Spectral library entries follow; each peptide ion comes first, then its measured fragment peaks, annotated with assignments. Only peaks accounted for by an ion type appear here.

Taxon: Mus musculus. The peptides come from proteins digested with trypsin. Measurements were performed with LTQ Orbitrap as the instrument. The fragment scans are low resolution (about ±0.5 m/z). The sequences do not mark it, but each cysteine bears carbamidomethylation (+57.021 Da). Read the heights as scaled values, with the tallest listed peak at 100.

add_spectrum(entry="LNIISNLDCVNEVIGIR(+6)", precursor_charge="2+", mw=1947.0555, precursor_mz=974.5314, peak_list=[(351.39, 39, "y3"), (454.32, 6, "b4"), (464.41, 23, "y4"), (563.49, 16, "y5"), (638.45, 8, "b6-17"), (692.25, 11, "y6"), (751.41, 21, "b7-17"), (768.54, 15, "b7"), (804.43, 9, "y14^2"), (806.84, 33, "y7"), (860.98, 4, "y15^2"), (883.52, 11, "b8"), (905.85, 11, "y8"), (1043.42, 5, "b9"), (1065.71, 37, "y9"), (1125.69, 7, "b10-17"), (1142.60, 12, "b10"), (1180.57, 100, "y10"), (1293.74, 24, "y11"), (1385.69, 16, "b12"), (1407.62, 31, "y12"), (1466.87, 7, "b13-18"), (1467.72, 11, "b13-17"), (1476.92, 4, "y13-18"), (1484.56, 25, "b13"), (1494.79, 80, "y13"), (1579.65, 8, "b14-18"), (1580.76, 26, "b14-17"), (1597.87, 70, "b14"), (1654.81, 6, "b15"), (1749.85, 10, "b16-18"), (1750.87, 12, "b16-17"), (1767.76, 58, "b16")])
Est. probability: 99%

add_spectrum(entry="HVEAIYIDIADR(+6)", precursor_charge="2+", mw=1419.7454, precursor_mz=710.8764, peak_list=[(209.15, 5, "a2"), (237.15, 16, "b2"), (348.34, 19, "b6-18^2 or b3-18"), (367.25, 5, "y3"), (437.17, 9, "b4"), (480.30, 23, "y4"), (550.42, 17, "b5"), (595.38, 14, "y5"), (702.00, 19, "p-18^2"), (826.30, 5, "b7"), (871.47, 39, "y7"), (872.48, 10, "y7 isotope"), (941.42, 9, "b8"), (942.36, 7, "b8 isotope"), (984.55, 23, "y8"), (985.71, 6, "y8 isotope"), (1055.57, 21, "y9"), (1056.65, 6, "y9 isotope"), (1166.58, 7, "y10-18"), (1167.76, 6, "y10-18 isotope"), (1184.62, 100, "y10"), (1185.70, 24, "y10 isotope"), (1240.71, 4, "b11")])
Est. probability: 99%

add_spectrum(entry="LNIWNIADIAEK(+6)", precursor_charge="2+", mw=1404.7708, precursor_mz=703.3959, peak_list=[(527.12, 32, "b4"), (581.20, 33, "y5"), (624.05, 25, "b5-17"), (641.20, 21, "b5"), (652.32, 69, "y6"), (653.18, 38, "y6 isotope"), (694.14, 64, "p-18^2"), (754.23, 23, "b6"), (765.11, 29, "y7"), (879.40, 90, "y8"), (1065.44, 100, "y9"), (1178.33, 45, "y10")])
Est. probability: 99%

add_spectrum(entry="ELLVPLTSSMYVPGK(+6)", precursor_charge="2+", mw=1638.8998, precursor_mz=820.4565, peak_list=[(307.47, 12, "y3"), (338.22, 2, "b3-18"), (406.33, 5, "y4"), (427.33, 3, "a4"), (437.33, 3, "b4-18"), (455.37, 11, "b4"), (593.44, 6, "y11^2"), (642.88, 7, "y12^2"), (766.51, 5, "b7"), (853.60, 3, "b8"), (874.36, 3, "y8"), (975.51, 4, "y9"), (1185.76, 100, "y11"), (1234.50, 11, "b11"), (1315.62, 8, "b12-18"), (1333.66, 51, "b12"), (1487.66, 3, "b14")])
Est. probability: 99%

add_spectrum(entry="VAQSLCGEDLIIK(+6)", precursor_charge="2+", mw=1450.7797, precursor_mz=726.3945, peak_list=[(266.34, 11, "y2"), (481.33, 9, "b5-18"), (499.18, 19, "b5"), (534.06, 19, "y9^2"), (607.33, 8, "y5"), (641.21, 40, "y11^2 or b6-18"), (659.31, 13, "b6"), (676.88, 11, "y12^2"), (793.48, 36, "y7"), (936.44, 10, "y8-17"), (953.53, 100, "y8"), (1066.48, 34, "y9"), (1073.39, 13, "b10"), (1153.66, 25, "y10"), (1168.46, 9, "b11-18"), (1186.50, 20, "b11")])
Est. probability: 99%